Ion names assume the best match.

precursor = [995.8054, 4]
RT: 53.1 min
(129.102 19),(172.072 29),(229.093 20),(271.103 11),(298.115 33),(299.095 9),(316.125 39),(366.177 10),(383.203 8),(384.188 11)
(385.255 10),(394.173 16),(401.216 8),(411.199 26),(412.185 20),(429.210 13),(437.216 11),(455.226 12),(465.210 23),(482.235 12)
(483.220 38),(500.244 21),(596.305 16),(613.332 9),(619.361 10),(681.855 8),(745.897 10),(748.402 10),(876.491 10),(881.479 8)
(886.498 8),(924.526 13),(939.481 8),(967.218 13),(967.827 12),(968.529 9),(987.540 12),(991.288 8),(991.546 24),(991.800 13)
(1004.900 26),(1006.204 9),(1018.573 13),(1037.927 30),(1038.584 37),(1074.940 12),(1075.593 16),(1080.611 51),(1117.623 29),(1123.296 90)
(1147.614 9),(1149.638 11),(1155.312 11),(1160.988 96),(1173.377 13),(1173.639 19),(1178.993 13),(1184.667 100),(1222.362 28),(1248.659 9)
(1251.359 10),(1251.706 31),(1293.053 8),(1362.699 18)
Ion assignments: 385.255 -> y3 +PLR; 619.361 -> y5 +AY; 748.402 -> y6 +E; 876.491 -> y7 +K; 1018.573 -> y9 +AA; 1147.614 -> y10 +E; 383.203 -> y10^3+; 1248.659 -> y11 +T; 1362.699 -> y12 +N; 681.855 -> y12^2+; 745.897 -> y13^2+ +K; 881.479 -> y16^2+ +ASL; 886.498 -> y24^3+; 967.218 -> y26^3+ +EL; 1004.900 -> y27^3+ +L; 1037.927 -> y28^3+ +V; 1080.611 -> y29^3+ +Q; 1123.296 -> y30^3+ +Q; 1160.988 -> y31^3+ +L; 1184.667 -> y32^3+ +A; 1222.362 -> y33^3+ +L; 1251.359 -> y34^3+ +S; 172.072 -> b2 +NG; 229.093 -> b3 +G; 316.125 -> b4 +S; 429.210 -> b5 +L; 500.244 -> b6 +A; 613.332 -> b7 +L; 968.529 -> b10 +QQV; 298.115 -> b4-18; 299.095 -> b4-17; 411.199 -> b5-18; 412.185 -> b5-17; 482.235 -> b6-18; 483.220 -> b6-17; 596.305 -> b7-17; 401.216 -> a5; 991.288 -> p-18^4+; 991.546 -> p-17^4+; 991.800 -> p-17^4+ 13C
Likeliest peptide: NGGSLALQQVLELAVLRDDLIASLKNTEAAKEAYPLR - 0.99
PTMs: none
Chemical formula: C175H295N49O56
Theoretical neutral mass: 3979.1742 Da
Precursor mass error: +4.6 ppm
From protein: GreA/GreB family elongation factor (Amuc_0531, B2UNZ9)
Residues: 218-254
Order not fixed by the main ion series: N1-G2, E12-L13, A14-I21, A22-L24, A33-Y34, P35-R37

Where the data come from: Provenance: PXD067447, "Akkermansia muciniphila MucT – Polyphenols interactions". This one is from Akkermansia muciniphila ATCC BAA-835. The protease used was trypsin. MS2 spectra: HCD, acquired on Orbitrap Exploris 480.